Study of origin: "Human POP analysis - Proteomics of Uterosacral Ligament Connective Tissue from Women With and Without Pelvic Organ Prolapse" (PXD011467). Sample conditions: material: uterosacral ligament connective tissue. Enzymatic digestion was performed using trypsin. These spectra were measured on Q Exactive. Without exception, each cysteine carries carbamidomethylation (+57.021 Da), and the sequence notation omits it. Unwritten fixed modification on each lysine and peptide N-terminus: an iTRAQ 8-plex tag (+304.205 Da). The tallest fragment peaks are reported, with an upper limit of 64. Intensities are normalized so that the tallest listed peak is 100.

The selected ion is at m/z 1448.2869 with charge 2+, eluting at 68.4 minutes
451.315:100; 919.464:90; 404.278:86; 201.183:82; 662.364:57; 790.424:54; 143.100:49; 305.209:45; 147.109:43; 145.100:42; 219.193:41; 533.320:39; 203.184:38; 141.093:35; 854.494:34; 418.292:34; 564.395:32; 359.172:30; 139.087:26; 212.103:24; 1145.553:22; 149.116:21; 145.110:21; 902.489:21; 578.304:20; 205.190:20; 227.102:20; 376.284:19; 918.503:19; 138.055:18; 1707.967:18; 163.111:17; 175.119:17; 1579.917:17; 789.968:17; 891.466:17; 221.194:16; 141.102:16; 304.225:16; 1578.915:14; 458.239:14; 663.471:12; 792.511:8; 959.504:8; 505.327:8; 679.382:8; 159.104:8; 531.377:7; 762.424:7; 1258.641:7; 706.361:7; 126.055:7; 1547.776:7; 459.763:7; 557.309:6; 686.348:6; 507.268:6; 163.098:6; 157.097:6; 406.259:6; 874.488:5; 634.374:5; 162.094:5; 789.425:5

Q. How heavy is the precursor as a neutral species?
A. 2894.559 Da [(m/z − 1.00728) × 2].

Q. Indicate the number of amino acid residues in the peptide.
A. It contains 20 residues.

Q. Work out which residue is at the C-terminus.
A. Lysine (K).

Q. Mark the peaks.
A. y_1 = 451.32, y_2 = 564.40, y_3 = 663.47, y_4 = 792.51, b_1 = 404.28, b_2 = 533.32, b_3 = 662.36, b_4 = 790.42, b_5 = 919.46, b_7 = 1145.55, b_8 = 1258.64, b_11 = 1547.78, a_1 = 376.28, a_2 = 505.33, a_3 = 634.37, a_4 = 762.42, a_5 = 891.47, int PNF = 359.17, int PNFV = 458.24, int PNFVV = 557.31, int PNFVVE = 686.35, tag ion = 305.21

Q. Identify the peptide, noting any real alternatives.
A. {"VEEQEPELTSTPNFVVEVIK": "firm, 99%"}